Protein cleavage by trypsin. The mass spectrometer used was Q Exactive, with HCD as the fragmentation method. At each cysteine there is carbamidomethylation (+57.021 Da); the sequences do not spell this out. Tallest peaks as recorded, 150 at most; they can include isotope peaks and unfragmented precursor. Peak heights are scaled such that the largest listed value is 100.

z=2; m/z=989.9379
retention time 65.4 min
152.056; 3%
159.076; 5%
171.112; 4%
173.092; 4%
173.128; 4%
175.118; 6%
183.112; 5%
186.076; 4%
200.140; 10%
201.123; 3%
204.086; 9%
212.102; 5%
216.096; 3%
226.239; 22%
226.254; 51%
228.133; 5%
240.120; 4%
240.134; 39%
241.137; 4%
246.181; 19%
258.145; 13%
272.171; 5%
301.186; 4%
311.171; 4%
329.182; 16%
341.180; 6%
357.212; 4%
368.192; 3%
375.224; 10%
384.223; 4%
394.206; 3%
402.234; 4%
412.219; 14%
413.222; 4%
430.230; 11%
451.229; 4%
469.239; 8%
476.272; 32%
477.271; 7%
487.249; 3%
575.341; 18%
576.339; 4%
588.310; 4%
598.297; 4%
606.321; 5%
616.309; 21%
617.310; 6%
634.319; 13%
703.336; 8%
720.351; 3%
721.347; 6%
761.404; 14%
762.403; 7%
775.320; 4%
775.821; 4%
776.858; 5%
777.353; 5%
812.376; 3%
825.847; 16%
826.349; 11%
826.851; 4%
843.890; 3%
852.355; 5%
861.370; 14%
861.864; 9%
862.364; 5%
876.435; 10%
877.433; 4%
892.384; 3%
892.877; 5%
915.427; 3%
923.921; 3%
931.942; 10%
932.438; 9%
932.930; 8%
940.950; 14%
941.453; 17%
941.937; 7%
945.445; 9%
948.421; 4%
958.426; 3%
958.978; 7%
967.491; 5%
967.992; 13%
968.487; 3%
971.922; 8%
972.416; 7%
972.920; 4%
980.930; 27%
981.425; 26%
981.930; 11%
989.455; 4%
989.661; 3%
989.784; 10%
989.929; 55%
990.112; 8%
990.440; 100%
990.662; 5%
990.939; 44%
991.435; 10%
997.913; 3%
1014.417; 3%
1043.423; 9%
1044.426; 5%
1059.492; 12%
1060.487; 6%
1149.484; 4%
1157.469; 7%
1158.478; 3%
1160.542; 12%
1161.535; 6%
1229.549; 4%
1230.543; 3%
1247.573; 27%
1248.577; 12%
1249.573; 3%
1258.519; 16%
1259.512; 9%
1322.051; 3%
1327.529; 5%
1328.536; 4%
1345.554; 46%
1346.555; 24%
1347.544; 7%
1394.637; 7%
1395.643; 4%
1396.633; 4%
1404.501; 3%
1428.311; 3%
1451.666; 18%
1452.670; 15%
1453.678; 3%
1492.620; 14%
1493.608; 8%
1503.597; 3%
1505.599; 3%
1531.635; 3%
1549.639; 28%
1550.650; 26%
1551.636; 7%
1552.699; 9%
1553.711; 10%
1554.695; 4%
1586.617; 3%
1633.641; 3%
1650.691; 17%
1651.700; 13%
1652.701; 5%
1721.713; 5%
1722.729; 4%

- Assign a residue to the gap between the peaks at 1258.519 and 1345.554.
  The interval measures 87.035 and matches serine (S), residue mass 87.032.

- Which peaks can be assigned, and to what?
  246.181 y2+ +VK; 375.224 y3+ +E; 476.272 y4+ +T; 575.341 y5+ +V; 761.404 y7+ +GE; 876.435 y8+ +D; 1043.423 y9+ +S[Phospho]; 1157.469 y10+ +N; 1258.519 y11+ +T; 1345.554 y12+ +S; 1492.620 y13+ +F; 1549.639 y14+ +G; 775.320 y14++; 1650.691 y15+ +T; 825.847 y15++; 1721.713 y16+ +A; 861.370 y16++; 159.076 b2+ +GT; 258.145 b3+ +V; 329.182 b4+ +A; 430.230 b5+ +T; 487.249 b6+ +G; 634.319 b7+ +F; 721.347 b8+ +S; 1503.597 b15+; 357.212 y3-H2O+; 945.445 y9-H3PO4+; 1059.492 y10-H3PO4+; 1160.542 y11-H3PO4+; 1247.573 y12-H3PO4+; 1327.529 y12-H2O+; 1394.637 y13-H3PO4+; 1451.666 y14-H3PO4+; 1531.635 y14-H2O+; 1552.699 y15-H3PO4+; 776.858 y15-H3PO4++; 812.376 y16-H3PO4++; 852.355 y16-H2O++; 240.134 b3-H2O+; 311.171 b4-H2O+; 412.219 b5-H2O+; 469.239 b6-H2O+; 616.309 b7-H2O+; 703.336 b8-H2O+; 301.186 a4+; 402.234 a5+; 606.321 a7+; 940.950 precursor-H3PO4++; 980.930 precursor-H2O++; 989.929 precursor++; 171.112 internal VA; 173.092 internal AT; 173.128 internal TV-CO; 183.112 internal TV-H2O; 201.123 internal TV; 216.096 internal TN; 241.137 b3-H2O+ isotope; 413.222 b5-H2O+ isotope; 617.310 b7-H2O+ isotope; 762.403 y7+ isotope; 775.821 y14++ isotope; 777.353 y15-H3PO4++ isotope; 826.349 y15++ isotope; 826.851 y15++ 2nd isotope; 861.864 y16++ isotope; 862.364 y16++ 2nd isotope; 877.433 y8+ isotope; 941.453 precursor-H3PO4++ isotope; 981.425 precursor-H2O++ isotope; 981.930 precursor-H2O++ 2nd isotope; 1044.426 y9+ isotope; 1060.487 y10-H3PO4+ isotope; 1158.478 y10+ isotope; 1161.535 y11-H3PO4+ isotope; 1248.577 y12-H3PO4+ isotope; 1249.573 y12-H3PO4+ 2nd isotope; 1259.512 y11+ isotope; 1328.536 y12-H2O+ isotope; 1346.555 y12+ isotope; 1395.643 y13-H3PO4+ isotope; 1452.670 y14-H3PO4+ isotope; 1453.678 y14-H3PO4+ 2nd isotope; 1550.650 y14+ isotope; 1553.711 y15-H3PO4+ isotope; 1651.700 y15+ isotope; 1652.701 y15+ 2nd isotope; 1722.729 y16+ isotope

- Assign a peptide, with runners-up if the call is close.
  GTVATGFSTNS[Phospho]DGEVTEVK
Probability correct: 99%

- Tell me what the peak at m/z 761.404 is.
  You are looking at y7+ at m/z 761.404, which corresponds to the last 7 residues (GEVTEVK), charge 1+.

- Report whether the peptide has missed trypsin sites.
  No site was missed.